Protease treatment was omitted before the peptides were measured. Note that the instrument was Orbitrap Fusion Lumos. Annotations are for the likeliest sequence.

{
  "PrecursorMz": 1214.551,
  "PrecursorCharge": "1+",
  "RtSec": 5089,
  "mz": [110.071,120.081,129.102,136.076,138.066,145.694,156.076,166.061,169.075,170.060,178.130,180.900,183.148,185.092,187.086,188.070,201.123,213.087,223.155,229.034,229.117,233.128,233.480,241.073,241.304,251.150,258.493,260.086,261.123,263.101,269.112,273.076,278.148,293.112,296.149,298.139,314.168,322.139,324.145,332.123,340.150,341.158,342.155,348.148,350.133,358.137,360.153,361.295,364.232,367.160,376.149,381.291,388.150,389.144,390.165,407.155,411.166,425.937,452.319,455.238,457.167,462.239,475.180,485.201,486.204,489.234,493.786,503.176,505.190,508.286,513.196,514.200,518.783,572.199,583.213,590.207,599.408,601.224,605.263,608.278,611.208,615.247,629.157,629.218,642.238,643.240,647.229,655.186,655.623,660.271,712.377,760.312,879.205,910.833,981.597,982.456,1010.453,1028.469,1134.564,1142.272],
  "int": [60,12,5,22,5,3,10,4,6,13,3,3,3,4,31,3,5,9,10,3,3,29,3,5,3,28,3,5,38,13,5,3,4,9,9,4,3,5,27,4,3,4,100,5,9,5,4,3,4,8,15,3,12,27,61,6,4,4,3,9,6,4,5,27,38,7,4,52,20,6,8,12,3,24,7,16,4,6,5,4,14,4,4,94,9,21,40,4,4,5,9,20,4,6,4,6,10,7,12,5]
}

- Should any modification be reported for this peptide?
  Yes, this peptide carries cyclisation to pyroglutamate on the N-terminus.

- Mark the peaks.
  {"imm(H)": 110.071, "imm(F)": 120.081, "y1-18": 187.086, "a2": 213.087, "DSG internal": 260.086, "y2-18": 324.145, "FDS-18 internal": 332.123, "y2": 342.155, "FDS internal": 350.133, "a3": 360.153, "LLH internal": 364.232, "b3": 388.150, "FDSG internal": 407.155, "y3": 455.238, "a4": 475.180, "b4": 503.176, "b5-18": 572.199, "b5": 590.207, "b6-18": 629.218, "b6": 647.229, "y6": 712.377, "b7": 760.312, "a9": 982.456, "b9": 1010.453}

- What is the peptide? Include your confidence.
  (-17.03)-QEFDSGLLHW (confidence 0.99)

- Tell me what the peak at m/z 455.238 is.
  m/z 455.238 is labelled y3, which refers to the last 3 residues (LHW), charge 1+.

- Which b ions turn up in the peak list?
  b3, b4, b5, b6, b7 and b9.

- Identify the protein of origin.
  AT-rich interactive domain-containing protein 1A (ARID1A, O14497), residues 1835 to 1844.

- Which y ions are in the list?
  y2, y3 and y6.